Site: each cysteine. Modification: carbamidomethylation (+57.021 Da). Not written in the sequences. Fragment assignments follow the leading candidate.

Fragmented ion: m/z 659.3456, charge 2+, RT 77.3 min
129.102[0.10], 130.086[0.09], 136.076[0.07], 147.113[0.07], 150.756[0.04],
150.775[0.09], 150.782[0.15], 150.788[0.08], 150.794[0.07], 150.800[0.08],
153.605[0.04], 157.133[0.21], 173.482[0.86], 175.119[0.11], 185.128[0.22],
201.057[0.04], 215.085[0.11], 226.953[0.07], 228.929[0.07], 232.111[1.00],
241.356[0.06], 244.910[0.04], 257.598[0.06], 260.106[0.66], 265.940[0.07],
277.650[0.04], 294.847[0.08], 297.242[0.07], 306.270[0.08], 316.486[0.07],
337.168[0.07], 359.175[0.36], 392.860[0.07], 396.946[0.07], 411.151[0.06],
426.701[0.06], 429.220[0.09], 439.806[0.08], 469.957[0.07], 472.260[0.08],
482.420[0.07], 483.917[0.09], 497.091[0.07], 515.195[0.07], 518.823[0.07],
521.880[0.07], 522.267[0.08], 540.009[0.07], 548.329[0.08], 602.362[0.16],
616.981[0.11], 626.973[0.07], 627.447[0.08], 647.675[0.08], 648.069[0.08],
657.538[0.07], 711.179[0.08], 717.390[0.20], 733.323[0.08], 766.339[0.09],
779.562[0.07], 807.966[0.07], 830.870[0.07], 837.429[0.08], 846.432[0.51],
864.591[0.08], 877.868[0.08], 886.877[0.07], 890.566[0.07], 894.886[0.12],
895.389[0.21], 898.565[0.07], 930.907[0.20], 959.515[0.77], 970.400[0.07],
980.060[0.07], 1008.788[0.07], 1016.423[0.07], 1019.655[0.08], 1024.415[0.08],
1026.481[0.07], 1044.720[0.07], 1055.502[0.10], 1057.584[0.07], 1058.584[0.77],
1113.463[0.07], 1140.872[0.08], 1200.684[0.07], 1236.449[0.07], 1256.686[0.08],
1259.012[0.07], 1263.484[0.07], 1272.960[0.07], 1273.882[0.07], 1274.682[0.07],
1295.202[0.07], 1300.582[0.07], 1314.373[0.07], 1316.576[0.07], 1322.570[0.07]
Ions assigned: 175.119 [y1+]; 232.111 [a2+]; 260.106 [b2+]; 359.175 [b3+]; 472.260 [b4+]; 602.362 [y6+]; 717.390 [y7+]; 846.432 [y8+]; 959.515 [y9+]; 1058.584 [y10+]
Hits:
- CVVIEDSGIGLR: 0.99
Modified residues: only the fixed ones
Precursor mass error: +0.6 ppm
Cleavages seen: 6 of 11
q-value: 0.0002
Species: Chlamydomonas reinhardtii
Residues whose order the peaks leave open: C1-V2, S7-L11

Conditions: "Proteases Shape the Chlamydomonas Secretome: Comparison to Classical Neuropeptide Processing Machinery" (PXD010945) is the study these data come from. The sample material stems from Chlamydomonas reinhardtii. Sample conditions: material: soluble secretome of mating gametes; extract: SDS-PAGE gel slice, tryptic digest. Peptides were produced with trypsin as the protease. Fragmentation by HCD; spectra measured on Orbitrap Fusion.